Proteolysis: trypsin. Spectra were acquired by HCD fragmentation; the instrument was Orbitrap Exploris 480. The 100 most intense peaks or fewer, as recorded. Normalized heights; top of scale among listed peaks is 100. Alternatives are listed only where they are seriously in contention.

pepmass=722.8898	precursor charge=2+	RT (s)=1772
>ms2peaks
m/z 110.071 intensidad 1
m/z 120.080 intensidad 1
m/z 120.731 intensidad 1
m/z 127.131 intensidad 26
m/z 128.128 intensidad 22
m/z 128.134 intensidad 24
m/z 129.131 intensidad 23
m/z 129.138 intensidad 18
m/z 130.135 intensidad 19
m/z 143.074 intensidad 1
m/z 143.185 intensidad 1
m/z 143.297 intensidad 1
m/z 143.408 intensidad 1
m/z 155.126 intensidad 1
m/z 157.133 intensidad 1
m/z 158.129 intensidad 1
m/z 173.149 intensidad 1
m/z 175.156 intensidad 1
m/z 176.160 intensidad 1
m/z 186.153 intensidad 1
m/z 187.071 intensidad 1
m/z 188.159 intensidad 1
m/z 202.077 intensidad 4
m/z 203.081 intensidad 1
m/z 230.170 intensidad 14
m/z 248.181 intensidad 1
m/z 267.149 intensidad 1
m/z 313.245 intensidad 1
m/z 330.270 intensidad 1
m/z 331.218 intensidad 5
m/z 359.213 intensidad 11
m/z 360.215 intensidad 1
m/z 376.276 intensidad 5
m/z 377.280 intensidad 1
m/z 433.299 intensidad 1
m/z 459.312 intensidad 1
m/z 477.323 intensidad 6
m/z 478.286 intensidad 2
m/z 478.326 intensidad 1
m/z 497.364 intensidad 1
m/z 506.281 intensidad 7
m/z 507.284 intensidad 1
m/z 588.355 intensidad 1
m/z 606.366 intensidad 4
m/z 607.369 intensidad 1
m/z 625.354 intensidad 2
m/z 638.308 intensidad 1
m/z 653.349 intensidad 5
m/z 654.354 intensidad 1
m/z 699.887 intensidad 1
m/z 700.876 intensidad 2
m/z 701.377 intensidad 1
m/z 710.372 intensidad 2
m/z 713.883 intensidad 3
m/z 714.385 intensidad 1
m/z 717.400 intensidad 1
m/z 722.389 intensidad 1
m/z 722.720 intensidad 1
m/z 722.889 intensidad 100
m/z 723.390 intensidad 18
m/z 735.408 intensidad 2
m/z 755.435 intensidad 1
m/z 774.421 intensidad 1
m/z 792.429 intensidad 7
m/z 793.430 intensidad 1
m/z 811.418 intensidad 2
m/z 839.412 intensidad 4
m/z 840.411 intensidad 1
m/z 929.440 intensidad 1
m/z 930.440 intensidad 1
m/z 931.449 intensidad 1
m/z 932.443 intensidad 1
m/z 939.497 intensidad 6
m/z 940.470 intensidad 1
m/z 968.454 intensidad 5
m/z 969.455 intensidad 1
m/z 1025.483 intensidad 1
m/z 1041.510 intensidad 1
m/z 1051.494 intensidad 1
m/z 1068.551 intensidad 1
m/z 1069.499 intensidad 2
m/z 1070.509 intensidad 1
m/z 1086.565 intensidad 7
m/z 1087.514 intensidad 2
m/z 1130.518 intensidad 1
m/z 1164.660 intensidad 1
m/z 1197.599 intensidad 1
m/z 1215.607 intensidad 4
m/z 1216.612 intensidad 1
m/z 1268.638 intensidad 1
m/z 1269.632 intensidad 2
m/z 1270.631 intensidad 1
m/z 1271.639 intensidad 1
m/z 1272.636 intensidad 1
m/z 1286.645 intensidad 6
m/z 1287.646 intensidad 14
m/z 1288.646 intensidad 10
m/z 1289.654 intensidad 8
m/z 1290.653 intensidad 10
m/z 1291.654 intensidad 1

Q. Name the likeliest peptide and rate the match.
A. [TMT6plex]-EFFGEETK[TMT6plex]
Confidence in the match: almost certain

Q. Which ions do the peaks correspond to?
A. immonium F at 120.08 | tag reporter at 127.13 | tag reporter at 128.13 | tag reporter at 128.13 | tag reporter at 129.13 | tag reporter at 129.14 | tag reporter at 130.14 | int GE at 187.07 | intact tag at 230.17 | a1+ at 331.22 | b1+ at 359.21 | b1+ iso1 at 360.22 | y1+ at 376.28 | y1+ iso1 at 377.28 | y2-H2O+ at 459.31 | y2+ at 477.32 | a2+ at 478.29 | y2+ iso1 at 478.33 | b2+ at 506.28 | b2+ iso1 at 507.28 | y3-H2O+ at 588.36 | y3+ at 606.37 | y3+ iso1 at 607.37 | a3+ at 625.35 | b3+ at 653.35 | b3+ iso1 at 654.35 | b4+ at 710.37 | prec-H2O++ at 713.88 | prec-H2O++ iso1 at 714.39 | y4-H2O+ at 717.40 | prec++ at 722.89 | prec++ iso1 at 723.39 | y4+ at 735.41 | y5-H2O+ at 774.42 | y5+ at 792.43 | y5+ iso1 at 793.43 | a5+ at 811.42 | b5+ at 839.41 | b5+ iso1 at 840.41 | y6+ at 939.50 | b6+ at 968.45 | b6+ iso1 at 969.46 | a7+ at 1041.51 | b7-H2O+ at 1051.49 | y7-H2O+ at 1068.55 | b7+ at 1069.50 | b7+ iso1 at 1070.51 | y7+ at 1086.57

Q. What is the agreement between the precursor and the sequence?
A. m/z calculated: 722.8898. Resulting error: -0.1 ppm.

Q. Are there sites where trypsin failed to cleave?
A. No, none.